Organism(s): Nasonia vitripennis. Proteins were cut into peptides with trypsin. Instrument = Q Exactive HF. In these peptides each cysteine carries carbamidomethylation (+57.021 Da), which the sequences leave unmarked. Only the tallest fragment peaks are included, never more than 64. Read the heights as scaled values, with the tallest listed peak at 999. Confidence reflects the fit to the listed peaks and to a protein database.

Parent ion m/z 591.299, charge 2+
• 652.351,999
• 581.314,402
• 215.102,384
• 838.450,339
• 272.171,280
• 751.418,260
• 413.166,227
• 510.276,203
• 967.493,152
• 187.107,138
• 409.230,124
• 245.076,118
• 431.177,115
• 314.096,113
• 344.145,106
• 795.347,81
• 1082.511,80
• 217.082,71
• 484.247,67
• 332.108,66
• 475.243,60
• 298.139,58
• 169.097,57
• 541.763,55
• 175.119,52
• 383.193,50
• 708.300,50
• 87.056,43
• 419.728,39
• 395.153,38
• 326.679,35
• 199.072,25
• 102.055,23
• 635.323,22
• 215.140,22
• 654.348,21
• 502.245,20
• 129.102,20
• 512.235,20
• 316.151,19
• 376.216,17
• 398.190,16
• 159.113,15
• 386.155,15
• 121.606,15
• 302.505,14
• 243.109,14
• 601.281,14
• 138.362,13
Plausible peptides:
1) VDESVAATHPR [firm]
Modifications: none
Elemental formula: C49H80N16O18
Share of listed intensity explained: 89%
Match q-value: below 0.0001
Fragment annotation: 175.119 -> y1 | 272.171 -> y2 | 409.230 -> y3 | 510.276 -> y4 | 581.314 -> y5 | 652.351 -> y6 | 326.679 -> y6++ | 751.418 -> y7 | 376.216 -> y7++ | 838.450 -> y8 | 419.728 -> y8++ | 967.493 -> y9 | 484.247 -> y9++ | 1082.511 -> y10 | 541.763 -> y10++ | 215.102 -> b2 | 344.145 -> b3 | 431.177 -> b4 | 601.281 -> b6 | 635.323 -> y6-NH3 | 475.243 -> y9-H2O++ | 413.166 -> b4-H2O | 512.235 -> b5-H2O | 187.107 -> a2 | 316.151 -> a3 | 199.072 -> int(ES-H2O) | 217.082 -> int(ES) | 245.076 -> int(DE) | 314.096 -> int(DES-H2O) | 332.108 -> int(DES) | 102.055 -> E immonium